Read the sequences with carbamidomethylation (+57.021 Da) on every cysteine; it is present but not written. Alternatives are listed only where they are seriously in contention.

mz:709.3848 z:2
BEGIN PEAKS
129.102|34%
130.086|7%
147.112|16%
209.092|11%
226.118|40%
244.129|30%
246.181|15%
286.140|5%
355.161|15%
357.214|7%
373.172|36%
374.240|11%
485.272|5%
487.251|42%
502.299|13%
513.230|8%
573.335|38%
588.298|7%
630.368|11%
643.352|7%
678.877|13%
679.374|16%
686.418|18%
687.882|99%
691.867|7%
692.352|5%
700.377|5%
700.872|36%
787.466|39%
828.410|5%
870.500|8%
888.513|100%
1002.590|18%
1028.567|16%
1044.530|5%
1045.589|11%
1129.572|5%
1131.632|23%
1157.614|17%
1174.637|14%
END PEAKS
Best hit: DKER[+0.9840]TTIAQQVK (90%)
Modified residues: citrullination on R4
Calculated monoisotopic mass: 1416.7573 Da
Bond coverage: 10 of 11
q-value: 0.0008
Order not fixed by the main ion series: D1-K2
Peak identities:
y1-H2O 129.102
y1-NH3 130.086
y1 147.112
b2-H2O 226.118
b2 244.129
y2 246.181
b3-H2O 355.161
y3-NH3 357.214
b3 373.172
y3 374.240
y4-NH3 485.272
y4 502.299
b4-NH3 513.230
y5 573.335
y11-NH3²⁺ 643.352
y6 686.418
precursor-H2O²⁺ 700.377
precursor-NH3²⁺ 700.872
y7 787.466
b7-NH3 828.410
y8-H2O 870.500
y8 888.513
y9-NH3 1028.567
b9 1044.530
y9 1045.589
y10-NH3 1157.614
y10 1174.637

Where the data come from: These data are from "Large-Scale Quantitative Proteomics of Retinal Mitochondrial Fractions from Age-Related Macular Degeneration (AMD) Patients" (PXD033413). Sample species: Homo sapiens. The sample: material: retinal pigment epithelium, organelle-enriched fraction; clinical group: early AMD (Minnesota Grading System stage 2). The protease used was trypsin. Spectrometer: Orbitrap Fusion Lumos.